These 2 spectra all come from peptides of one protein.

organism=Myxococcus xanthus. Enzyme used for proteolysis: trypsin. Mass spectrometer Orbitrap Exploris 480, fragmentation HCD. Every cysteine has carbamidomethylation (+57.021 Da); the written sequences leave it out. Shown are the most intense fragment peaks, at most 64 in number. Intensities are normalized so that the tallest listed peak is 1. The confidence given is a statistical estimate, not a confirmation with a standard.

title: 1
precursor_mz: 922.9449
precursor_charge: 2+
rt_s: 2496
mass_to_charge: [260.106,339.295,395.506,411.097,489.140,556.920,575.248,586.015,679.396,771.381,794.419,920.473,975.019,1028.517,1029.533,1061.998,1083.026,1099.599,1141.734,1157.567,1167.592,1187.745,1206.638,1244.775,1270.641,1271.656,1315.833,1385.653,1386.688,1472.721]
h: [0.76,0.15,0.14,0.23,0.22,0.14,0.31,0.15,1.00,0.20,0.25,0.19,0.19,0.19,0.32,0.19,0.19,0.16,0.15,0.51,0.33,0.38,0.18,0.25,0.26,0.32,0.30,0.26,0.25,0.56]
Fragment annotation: [(679.396, "y5"), (794.419, "y6 +D"), (1028.517, "y8 +SF"), (1157.567, "y9 +E"), (1270.641, "y10 +I"), (1385.653, "y11 +D"), (1472.721, "y12 +S"), (260.106, "b3 +MGA"), (575.248, "b6 +LSD")]
Possible sequences: {"MGALSDIESFDPLFFR": "99%"}

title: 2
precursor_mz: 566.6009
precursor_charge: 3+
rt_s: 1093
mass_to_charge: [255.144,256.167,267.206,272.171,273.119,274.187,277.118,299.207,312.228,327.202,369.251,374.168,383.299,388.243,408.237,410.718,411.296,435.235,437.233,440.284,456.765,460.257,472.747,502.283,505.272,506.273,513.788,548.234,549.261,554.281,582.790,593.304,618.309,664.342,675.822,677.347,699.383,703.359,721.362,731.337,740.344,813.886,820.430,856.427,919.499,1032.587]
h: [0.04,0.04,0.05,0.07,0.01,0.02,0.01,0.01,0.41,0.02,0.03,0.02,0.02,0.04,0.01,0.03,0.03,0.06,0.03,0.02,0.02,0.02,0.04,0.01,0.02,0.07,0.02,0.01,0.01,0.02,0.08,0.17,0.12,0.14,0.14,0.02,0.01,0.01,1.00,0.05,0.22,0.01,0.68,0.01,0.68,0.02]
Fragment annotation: [(388.243, "y3 +GRR"), (437.233, "y8^2"), (472.747, "y9^2 +A"), (554.281, "y10^2 +Y"), (582.790, "y11^2 +G"), (618.309, "y12^2 +A"), (675.822, "y13^2 +D"), (740.344, "y14^2 +E"), (813.886, "y15^2 +F"), (856.427, "y8-NH3"), (731.337, "y14-H2O^2")]
Possible sequences: {"AFEDAGYAGEALDGRR": "99%"}
Further peaks fit a co-eluting peptide: VIVVGASAYPR/2 at m/z 566.33, with y2 272.171, b3 312.228, b4 411.296, y3 435.235, y4 506.273, y5 593.304, y6 664.342, y7 721.362, y8 820.430, y9 919.499, y10 1032.587

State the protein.
Non-ribosomal peptide synthase/polyketide synthase Ta1 (MXAN_3935, Q1D5F8).